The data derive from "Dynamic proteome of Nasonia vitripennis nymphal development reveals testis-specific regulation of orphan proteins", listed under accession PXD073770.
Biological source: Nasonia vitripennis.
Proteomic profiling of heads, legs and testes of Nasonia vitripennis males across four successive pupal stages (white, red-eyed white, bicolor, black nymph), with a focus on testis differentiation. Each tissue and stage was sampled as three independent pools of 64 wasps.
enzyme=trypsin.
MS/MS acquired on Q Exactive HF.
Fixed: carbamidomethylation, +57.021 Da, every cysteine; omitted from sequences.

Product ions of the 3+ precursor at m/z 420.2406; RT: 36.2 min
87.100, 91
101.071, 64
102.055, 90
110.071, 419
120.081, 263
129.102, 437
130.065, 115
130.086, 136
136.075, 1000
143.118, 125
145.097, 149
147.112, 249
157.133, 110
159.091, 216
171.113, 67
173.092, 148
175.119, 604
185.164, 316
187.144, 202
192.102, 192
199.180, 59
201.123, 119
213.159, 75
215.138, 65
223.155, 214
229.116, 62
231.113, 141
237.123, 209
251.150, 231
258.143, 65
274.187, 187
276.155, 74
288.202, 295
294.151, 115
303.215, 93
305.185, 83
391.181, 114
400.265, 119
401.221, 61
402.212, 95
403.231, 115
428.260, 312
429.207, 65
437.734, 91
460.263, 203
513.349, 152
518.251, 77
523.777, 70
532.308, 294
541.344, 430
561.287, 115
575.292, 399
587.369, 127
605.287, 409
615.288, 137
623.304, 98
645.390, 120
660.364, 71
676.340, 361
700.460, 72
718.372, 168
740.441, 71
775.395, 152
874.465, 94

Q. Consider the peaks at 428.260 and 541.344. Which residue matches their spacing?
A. Observed difference: 113.084. Matching residue: leucine or isoleucine (L/I). Residue mass: 113.084.

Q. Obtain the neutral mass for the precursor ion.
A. Evaluating 3 × (m/z − 1.00728) gives 1257.700 Da.

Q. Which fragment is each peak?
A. 175.119 is y1; 541.344 is b5; 605.287 is y5; 428.260 is b4; 274.187 is y2; 718.372 is y6; 513.349 is a5; 400.265 is a4; 403.231 is y3; 102.055 is immonium E; 518.251 is y4

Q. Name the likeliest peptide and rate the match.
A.
* RASIIISDEVR | 0.99
Further peaks fit a co-eluting peptide: KGNEWILNGTK [z=3] - 147.112 is y1; 429.207 is b4; 532.308 is y5; 615.288 is b5; 645.390 is y6